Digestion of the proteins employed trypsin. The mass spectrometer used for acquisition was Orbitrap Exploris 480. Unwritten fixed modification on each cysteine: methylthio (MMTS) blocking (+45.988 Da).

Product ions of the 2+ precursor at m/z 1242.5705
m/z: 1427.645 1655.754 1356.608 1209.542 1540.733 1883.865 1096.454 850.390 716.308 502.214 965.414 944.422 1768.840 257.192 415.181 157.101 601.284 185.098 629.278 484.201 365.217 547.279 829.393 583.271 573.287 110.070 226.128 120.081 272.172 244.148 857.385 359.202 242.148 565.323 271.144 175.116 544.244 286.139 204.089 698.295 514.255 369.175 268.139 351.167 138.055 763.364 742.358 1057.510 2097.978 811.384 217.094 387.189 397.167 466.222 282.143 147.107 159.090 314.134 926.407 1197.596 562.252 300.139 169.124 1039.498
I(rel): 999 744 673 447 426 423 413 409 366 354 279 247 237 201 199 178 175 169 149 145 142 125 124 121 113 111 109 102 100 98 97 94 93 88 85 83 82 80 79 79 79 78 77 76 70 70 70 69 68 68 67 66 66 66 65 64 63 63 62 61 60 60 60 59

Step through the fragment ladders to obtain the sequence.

With a charge of 2+, the precursor at m/z 1242.5705 amounts to 2483.126 Da as a neutral molecule.

y ladder (C-terminus first), start = water + proton (19.018):
y1 175.116: +156.098 = R
y2 272.172: +97.056 = P
y3 359.202: +87.030 = S
y5 547.279: +188.077 = a gap that fits G + M, or S + T (order open)
y7 763.364: +216.085 = a gap that fits D + T, or E + S (order open)
y8 850.390: +87.026 = S
y9 965.414: +115.024 = D
y10 1096.454: +131.040 = M
y11 1209.542: +113.088 = L/I
y12 1356.608: +147.066 = F
y13 1427.645: +71.037 = A
y14 1540.733: +113.088 = L/I
y15 1655.754: +115.021 = D
y16 1768.840: +113.086 = L/I
y17 1883.865: +115.025 = D
y19 2097.978: +214.113 = a gap that fits D + V, or L/I + T (order open)
Remaining mass between the last y ion and MH+: 386.16 = an unread stretch

b series, read from the N-terminus, starting from a proton (1.007):
b? 286.139: +285.132 = a gap that fits E + R, or V + W (order open)
b? 387.189: +101.050 = T
b? 502.214: +115.025 = D
b? 601.284: +99.070 = V
b? 716.308: +115.024 = D
b? 829.393: +113.085 = L/I
b? 944.422: +115.029 = D
b? 1057.510: +113.088 = L/I

That gives <gap 285.132>TDVDLDLAFLMDS<gap 216.085><gap 188.077>SPR; these steps do not settle the rest. Leu and Ile weigh the same, so both are written L.

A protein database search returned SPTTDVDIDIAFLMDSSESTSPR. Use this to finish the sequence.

285.132 = SPT (calculated 285.132)
216.085 = SE (calculated 216.075)
188.077 = ST (calculated 188.080)
The peptide's calculated mass is 2483.137 Da.

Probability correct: 99%
Interpreted peaks: y13 1427.65, y15 1655.75, y12 1356.61, y11 1209.54, y14 1540.73, y17 1883.87, y10 1096.45, y8 850.39, b7 716.31, b5 502.21, y9 965.41, b9 944.42, y16 1768.84, int(PTTD) 415.18, b6 601.28, int(PTTDVD) 629.28, b5-H2O 484.20, y5 547.28, b8 829.39, b6-H2O 583.27, a6 573.29, imm F 120.08, y2 272.17, y3 359.20, y1 175.12, b3 286.14, b7-H2O 698.30, b4-H2O 369.18, y7 763.36, b10 1057.51, y19 2097.98, b8-H2O 811.38, b4 387.19, b9-H2O 926.41, b10-H2O 1039.50